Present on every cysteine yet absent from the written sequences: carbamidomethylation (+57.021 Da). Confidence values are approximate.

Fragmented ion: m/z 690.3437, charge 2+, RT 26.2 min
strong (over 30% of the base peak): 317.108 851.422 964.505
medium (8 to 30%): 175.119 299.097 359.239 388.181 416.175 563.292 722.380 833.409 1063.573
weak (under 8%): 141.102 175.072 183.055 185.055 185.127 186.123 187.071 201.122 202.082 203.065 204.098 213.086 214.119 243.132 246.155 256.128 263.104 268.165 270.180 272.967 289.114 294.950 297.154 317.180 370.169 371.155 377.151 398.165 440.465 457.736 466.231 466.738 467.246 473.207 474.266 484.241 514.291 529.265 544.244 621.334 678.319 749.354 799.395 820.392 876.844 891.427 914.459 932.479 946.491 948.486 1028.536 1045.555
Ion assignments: {"a2": 175.072, "y1": 175.119, "b2-H2O": 185.055, "internal IA": 185.127, "internal NV-CO": 186.123, "internal SN": 202.082, "b2": 203.065, "internal NV": 214.119, "internal IE": 243.132, "y2": 246.155, "a3": 289.114, "b3-H2O": 299.097, "b3": 317.108, "y3": 359.239, "a4": 388.181, "b4-H2O": 398.165, "b4": 416.175, "y4": 474.266, "y5": 621.334, "y6": 722.380, "y7-H2O": 833.409, "y7": 851.422, "y8-H2O": 946.491, "y8": 964.505, "y9-H2O": 1045.555, "y9": 1063.573}
Proposed peptide: DSNVIETFDIAR
Assignment confidence: confident, 99%
Modified residues: none | Formula: C59H94N16O22 | Theoretical neutral mass: 1378.6729 Da | Error: -0.0 ppm | Matched intensity: 79% | Protein's organism: Homo sapiens | Observed mass: 1378.673 Da | Order not shown by the fragments: D1-S2

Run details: The sample analysed here came from Homo sapiens. Sample conditions: run type: fraction series; strain: Jurkat; material: cell lysate; extract: ubiquitinated peptides (COFRADIC enrichment); method: Q Exactive. Fragmented using HCD.